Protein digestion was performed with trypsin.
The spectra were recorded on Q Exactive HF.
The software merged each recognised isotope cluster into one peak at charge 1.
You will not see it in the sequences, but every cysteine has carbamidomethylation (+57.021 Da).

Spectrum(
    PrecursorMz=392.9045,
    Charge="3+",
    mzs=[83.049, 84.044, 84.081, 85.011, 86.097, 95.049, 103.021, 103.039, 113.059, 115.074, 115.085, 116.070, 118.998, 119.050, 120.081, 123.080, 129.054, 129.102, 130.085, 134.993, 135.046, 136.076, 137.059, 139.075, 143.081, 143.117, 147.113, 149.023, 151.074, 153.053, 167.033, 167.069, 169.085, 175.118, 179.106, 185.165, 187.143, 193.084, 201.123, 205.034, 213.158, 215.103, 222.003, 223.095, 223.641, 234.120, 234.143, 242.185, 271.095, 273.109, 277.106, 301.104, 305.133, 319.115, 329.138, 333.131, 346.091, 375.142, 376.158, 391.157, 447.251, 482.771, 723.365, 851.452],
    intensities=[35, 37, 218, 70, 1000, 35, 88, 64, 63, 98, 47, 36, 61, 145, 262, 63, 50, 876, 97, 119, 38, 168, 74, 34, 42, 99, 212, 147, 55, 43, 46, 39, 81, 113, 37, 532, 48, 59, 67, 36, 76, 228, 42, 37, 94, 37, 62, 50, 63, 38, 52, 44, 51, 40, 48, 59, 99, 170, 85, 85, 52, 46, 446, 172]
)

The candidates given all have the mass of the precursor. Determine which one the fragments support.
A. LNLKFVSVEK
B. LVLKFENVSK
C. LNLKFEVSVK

B, peptide LVLKFENVSK. Match counts for b and y ions: 1 for A, 7 for B and 1 for C.

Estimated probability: 0.99
Peak annotations: 84.044: immonium E-H2O; 84.081: immonium K-NH3; 86.097: immonium L/I; 120.081: immonium F; 129.102: y1-H2O; 130.085: y1-NH3; 147.113: y1; 185.165: a2; 213.158: b2; 234.143: y2; 391.157: internal-FEN; 447.251: y4; 482.771: y8^2; 723.365: y6; 851.452: y7